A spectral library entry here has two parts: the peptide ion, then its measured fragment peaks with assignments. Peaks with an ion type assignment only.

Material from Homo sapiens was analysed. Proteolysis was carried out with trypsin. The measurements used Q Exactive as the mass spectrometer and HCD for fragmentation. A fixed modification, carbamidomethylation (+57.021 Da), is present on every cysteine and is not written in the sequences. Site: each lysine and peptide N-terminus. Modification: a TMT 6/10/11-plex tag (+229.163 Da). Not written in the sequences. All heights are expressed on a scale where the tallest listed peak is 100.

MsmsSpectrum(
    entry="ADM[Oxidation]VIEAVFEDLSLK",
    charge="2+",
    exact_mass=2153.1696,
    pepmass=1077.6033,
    ms2=[(120.081, 4.6, "imm(F)"), (230.170, 84.1, "tag ion"), (273.213, 17.7, "a1"), (301.208, 28.6, "b1"), (376.276, 74.9, "y1"), (392.145, 4.2, "int FED"), (416.234, 100.0, "b2"), (489.360, 31.3, "y2"), (576.392, 36.0, "y3"), (598.341, 19.8, "b4-CH4SO"), (689.476, 72.0, "y4"), (711.424, 48.4, "b5-CH4SO"), (804.504, 22.4, "y5"), (840.467, 28.0, "b6-CH4SO"), (911.504, 23.7, "b7-CH4SO"), (933.543, 14.9, "y6"), (1010.571, 16.6, "b8-CH4SO"), (1045.592, 94.1, "precursor-CH4SO 2+"), (1080.609, 27.3, "y7"), (1179.687, 8.0, "y8"), (1250.725, 14.4, "y9"), (1379.762, 39.3, "y10"), (1401.702, 24.3, "b11-CH4SO"), (1402.711, 27.9, "b11-CH4SO 13C"), (1492.853, 5.0, "y11"), (1674.948, 6.4, "y13-CH4SO")]
)
Match probability: 90%